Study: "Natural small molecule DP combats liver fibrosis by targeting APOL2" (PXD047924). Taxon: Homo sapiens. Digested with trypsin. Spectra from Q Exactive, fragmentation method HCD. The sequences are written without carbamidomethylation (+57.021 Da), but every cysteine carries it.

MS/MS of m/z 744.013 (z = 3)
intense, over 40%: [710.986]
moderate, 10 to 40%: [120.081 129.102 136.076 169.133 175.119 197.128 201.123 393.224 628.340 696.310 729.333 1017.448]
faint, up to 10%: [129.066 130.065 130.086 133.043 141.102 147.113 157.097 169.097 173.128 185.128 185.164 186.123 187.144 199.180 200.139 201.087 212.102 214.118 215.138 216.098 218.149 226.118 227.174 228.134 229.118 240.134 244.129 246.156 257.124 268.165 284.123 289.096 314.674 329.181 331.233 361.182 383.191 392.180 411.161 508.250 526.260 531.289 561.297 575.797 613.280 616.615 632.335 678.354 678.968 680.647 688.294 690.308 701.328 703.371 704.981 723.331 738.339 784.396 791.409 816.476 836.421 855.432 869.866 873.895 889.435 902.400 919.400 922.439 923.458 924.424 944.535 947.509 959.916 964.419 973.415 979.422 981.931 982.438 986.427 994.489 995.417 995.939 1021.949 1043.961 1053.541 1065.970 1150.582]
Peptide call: VPADTEVVCAPPTAYIDFAR with a potassium ion in place of a proton (+37.956 Da); the site is not settled, 90%
Protein: Triosephosphate isomerase (TPI1, P60174)
Position in protein: 34-53
Measured neutral mass: 2229.017 Da
Marked peaks: 120.081 (F immonium), 133.043 (C(cam) immonium), 136.076 (Y immonium), 169.133 (a2), 175.119 (y1), 197.128 (b2), 246.156 (y2), 268.165 (b3), 284.123 (internal PAD), 383.191 (b4), 392.180 (internal YID), 393.224 (y3), 508.250 (y4), 575.797 (y10++), 710.986 (y19+++), 738.339 (parent-NH3+++), 784.396 (y6), 855.432 (y7), 873.895 (y15++), 924.424 (y16++), 973.415 (y17-NH3++), 981.931 (y17++), 982.438 (y17++ 13C), 1017.448 (y18++), 1053.541 (y9), 1065.970 (y19++), 1150.582 (y10)